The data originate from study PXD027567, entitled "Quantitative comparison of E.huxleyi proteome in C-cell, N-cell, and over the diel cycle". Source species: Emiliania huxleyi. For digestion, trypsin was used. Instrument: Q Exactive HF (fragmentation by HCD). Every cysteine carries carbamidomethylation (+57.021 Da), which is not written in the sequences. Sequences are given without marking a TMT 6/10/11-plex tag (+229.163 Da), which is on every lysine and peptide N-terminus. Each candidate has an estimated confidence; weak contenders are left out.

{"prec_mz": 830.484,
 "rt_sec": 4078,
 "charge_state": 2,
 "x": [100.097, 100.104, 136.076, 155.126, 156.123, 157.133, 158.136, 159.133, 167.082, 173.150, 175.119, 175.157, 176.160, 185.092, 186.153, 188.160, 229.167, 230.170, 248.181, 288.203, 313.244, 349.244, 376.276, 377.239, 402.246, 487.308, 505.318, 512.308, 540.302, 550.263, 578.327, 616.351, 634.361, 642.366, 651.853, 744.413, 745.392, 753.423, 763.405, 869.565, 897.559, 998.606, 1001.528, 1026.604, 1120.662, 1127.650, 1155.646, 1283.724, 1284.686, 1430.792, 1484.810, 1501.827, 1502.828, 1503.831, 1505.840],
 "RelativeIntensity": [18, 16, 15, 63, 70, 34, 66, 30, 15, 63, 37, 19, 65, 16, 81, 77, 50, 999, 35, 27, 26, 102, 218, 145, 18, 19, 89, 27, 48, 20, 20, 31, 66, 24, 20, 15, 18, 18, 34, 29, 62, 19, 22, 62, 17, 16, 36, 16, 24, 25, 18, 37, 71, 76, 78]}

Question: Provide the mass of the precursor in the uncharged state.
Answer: 1658.953 Da, found by subtracting 1.00728 from the m/z and multiplying the difference by 2.

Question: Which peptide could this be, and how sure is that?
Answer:
1. FYKEEEK [high]

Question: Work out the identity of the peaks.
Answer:
ion	m/z
y1	376.276
y2	505.318
y3	634.361
y4	763.405
y5	1120.662
y6	1283.724
y6^2+	642.366
b1	377.239
b2	540.302
b3	897.559
b4	1026.604
b5	1155.646
b5^2+	578.327
b6	1284.686
y2-H2O	487.308
y3-H2O	616.351
y4-H2O	745.392
a1	349.244
a2	512.308
a3	869.565
a4	998.606
a5	1127.650
immonium Y	136.076
whole tag	230.170